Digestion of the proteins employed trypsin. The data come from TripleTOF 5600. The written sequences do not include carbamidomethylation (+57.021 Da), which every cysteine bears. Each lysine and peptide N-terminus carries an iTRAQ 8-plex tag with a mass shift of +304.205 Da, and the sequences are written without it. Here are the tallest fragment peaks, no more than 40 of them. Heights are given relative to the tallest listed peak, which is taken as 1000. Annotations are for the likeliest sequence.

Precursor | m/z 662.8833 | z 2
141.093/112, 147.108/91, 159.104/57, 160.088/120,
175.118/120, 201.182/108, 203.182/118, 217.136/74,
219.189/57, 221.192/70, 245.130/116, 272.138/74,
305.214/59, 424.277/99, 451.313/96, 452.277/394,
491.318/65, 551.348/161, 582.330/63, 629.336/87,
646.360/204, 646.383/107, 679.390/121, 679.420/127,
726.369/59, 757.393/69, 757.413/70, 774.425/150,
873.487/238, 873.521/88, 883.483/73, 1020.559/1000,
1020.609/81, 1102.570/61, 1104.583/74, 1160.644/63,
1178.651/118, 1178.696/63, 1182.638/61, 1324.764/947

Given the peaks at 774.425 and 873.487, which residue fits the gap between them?
The spacing comes out at 99.062. That corresponds to valine (V), residue mass 99.068.

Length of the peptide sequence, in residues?
Residues: 8.

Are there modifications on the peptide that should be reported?
No modification to report.

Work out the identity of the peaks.
175.118 [y1 +R], 646.360 [y5], 774.425 [y6 +Q], 873.487 [y7 +V], 452.277 [b1 +F], 551.348 [b2 +V], 679.420 [b3 +Q], 272.138 [y2-NH3], 629.336 [y5-NH3], 757.393 [y6-NH3], 424.277 [a1], 1324.764 [p]

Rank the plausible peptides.
FVQPFLNR, probability 98%

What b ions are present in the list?
b1, b2 and b3.

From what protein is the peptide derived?
GPI-anchor transamidase component PIGS (Pigs, Q6PD26), residues 254 to 261.

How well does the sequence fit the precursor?
Error -6.5 ppm vs. calculated m/z 662.8876.

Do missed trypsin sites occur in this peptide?
Zero missed sites.